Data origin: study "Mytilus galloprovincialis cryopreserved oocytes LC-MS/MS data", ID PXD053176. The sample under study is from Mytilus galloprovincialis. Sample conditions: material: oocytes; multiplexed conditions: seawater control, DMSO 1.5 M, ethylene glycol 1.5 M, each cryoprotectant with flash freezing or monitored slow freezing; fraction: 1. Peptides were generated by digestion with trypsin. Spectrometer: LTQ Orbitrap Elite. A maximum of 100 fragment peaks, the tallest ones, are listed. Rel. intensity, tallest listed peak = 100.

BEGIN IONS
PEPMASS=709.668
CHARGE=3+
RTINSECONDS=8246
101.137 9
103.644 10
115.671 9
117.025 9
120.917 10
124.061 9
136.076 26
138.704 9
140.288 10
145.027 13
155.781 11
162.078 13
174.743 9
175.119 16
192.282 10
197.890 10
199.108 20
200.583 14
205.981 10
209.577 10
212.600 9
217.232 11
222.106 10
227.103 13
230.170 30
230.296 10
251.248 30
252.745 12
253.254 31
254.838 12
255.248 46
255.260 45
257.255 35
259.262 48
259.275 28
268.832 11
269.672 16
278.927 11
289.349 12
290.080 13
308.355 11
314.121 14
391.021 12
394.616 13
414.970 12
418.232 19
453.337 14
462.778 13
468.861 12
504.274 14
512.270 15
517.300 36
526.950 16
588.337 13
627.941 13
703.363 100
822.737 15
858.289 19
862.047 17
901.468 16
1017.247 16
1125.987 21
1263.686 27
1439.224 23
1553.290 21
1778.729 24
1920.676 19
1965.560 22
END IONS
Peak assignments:
| m/z | ion |
|---|---|
| 175.119 | y1 |
| 504.274 | y4 |
| 418.232 | b2 |
| 517.300 | b3 |
| 588.337 | b4 |
| 703.363 | b5 |
| 136.076 | imm Y |
| 230.170 | tag ion |
Assignment: [TMT6plex]-GMVADPEEC[Carbamidomethyl]ELYELSR
Certainty: probable
Chemical formula: C87[13C]4H144N21[15N]O32S2
Calculated mass: 2125.9863 Da
Intensity explained: 21%
Bonds covered: 6 of 15
Protein's organism: Mytilus galloprovincialis
Residues the ladder does not order: G1-M2, P6-Y12, E13-S15